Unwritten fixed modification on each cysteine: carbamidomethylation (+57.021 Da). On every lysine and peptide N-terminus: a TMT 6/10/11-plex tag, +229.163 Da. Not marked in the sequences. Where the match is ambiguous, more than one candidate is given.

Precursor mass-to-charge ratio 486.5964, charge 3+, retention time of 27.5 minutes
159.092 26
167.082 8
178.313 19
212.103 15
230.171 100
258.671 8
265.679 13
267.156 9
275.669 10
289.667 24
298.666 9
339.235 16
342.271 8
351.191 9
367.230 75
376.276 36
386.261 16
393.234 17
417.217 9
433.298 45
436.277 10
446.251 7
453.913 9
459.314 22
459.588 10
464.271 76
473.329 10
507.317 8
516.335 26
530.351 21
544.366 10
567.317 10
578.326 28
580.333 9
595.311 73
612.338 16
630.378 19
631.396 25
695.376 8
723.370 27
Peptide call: HPNWNM[+15.9949]GK
ID confidence: 99%
Modifications: oxidation on M6
Elemental formula: C59[13C]8H102N16[15N]2O16S
Theoretical neutral mass: 1456.7651 Da
Error: +1.6 ppm
Share of listed intensity explained: 45%
Bonds covered: 5 of 7
Precursor neutral mass: 1456.767 Da
Order not fixed by the main ion series: P2-N3, W4-N5
Annotation: 159.09 (W immonium), 230.17 (intact tag), 289.67 (b3++), 339.24 (a1), 367.23 (b1), 376.28 (y1), 433.30 (y2), 516.34 (y3-CH4SO), 578.33 (b3), 580.33 (y3), 630.38 (y4-CH4SO)

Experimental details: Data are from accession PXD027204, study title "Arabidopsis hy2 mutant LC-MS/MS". Origin (species): Arabidopsis thaliana. Sample conditions: strain: Col-4; material: seedlings; genotype: wild type; medium: half-strength Murashige and Skoog, 1% sucrose, agar; fraction: 5. Enzymatic digestion was performed using trypsin. Instrument: Orbitrap Fusion Lumos; fragmentation: HCD.